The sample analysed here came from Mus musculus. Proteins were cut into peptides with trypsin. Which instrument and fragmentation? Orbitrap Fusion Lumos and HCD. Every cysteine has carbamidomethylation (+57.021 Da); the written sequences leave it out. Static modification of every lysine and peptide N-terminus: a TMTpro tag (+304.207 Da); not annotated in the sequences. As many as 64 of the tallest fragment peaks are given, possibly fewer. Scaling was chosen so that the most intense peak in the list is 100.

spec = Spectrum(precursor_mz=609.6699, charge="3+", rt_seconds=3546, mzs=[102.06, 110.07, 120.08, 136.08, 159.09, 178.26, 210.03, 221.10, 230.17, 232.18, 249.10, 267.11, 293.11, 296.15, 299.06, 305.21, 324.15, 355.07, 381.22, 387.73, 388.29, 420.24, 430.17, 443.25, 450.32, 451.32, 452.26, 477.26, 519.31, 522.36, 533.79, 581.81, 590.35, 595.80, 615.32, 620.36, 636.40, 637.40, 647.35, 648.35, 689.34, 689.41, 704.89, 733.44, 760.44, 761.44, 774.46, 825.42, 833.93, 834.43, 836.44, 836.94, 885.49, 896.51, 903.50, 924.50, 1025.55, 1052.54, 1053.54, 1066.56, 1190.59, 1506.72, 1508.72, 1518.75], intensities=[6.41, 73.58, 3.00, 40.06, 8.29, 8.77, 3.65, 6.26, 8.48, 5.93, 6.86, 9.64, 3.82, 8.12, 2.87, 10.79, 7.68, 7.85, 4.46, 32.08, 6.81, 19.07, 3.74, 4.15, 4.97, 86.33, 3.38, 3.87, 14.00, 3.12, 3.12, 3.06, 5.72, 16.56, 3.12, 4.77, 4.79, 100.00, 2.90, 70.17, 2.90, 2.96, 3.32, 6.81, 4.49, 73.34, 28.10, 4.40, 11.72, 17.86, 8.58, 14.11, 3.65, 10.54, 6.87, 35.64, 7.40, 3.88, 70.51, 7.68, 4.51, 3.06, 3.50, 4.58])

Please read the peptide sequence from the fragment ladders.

The precursor is at m/z 609.6699, its charge is 3+, and its neutral mass is 1825.988 Da.

y series, C-terminal residue first, counted from water plus a proton (19.018):
y1 451.32: +432.30 = K(+304.21)
y2 637.40: +186.08 = W
y3 774.46: +137.06 = H
y4 903.50: +129.04 = E
y5 1066.56: +163.06 = Y
The last y ion falls 760.44 short of MH+, which corresponds to a stretch that the mass alone does not identify

b-ion series, N-terminus onward, starting at 1.007 (a proton):
b1 420.24: +419.23 = D with the terminal +304.21
b2 519.31: +99.07 = V
b3 648.35: +129.04 = E
b4 761.44: +113.09 = L/I
b5 924.50: +163.06 = Y
b6 1053.54: +129.04 = E
b7 1190.59: +137.05 = H
Spacing between the final b ion and MH+ minus water: 618.39 = possibly K(+304.21) + W

DVELYEHWK is the matched peptide, and its calculated mass is 1825.986 Da. The masses do not tell L from I, so that choice is not read from the ladders.

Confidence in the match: 0.99
Fragment annotation: {"102.06": "immonium E", "110.07": "immonium H", "136.08": "immonium Y", "159.09": "immonium W", "249.10": "int EH-18", "267.11": "int EH", "293.11": "int YE", "296.15": "int HW-28", "305.21": "intact tag", "324.15": "int HW", "387.73": "y3^2", "420.24": "b1", "430.17": "int YEH", "443.25": "y4-18^2", "451.32": "y1", "452.26": "y4^2", "519.31": "b2", "533.79": "y5^2", "581.81": "y6-17^2", "595.80": "b7^2", "620.36": "a3", "637.40": "y2", "648.35": "b3", "733.44": "a4", "761.44": "b4", "774.46": "y3", "885.49": "y4-18", "896.51": "a5", "903.50": "y4", "924.50": "b5", "1025.55": "a6", "1053.54": "b6", "1066.56": "y5", "1190.59": "b7"}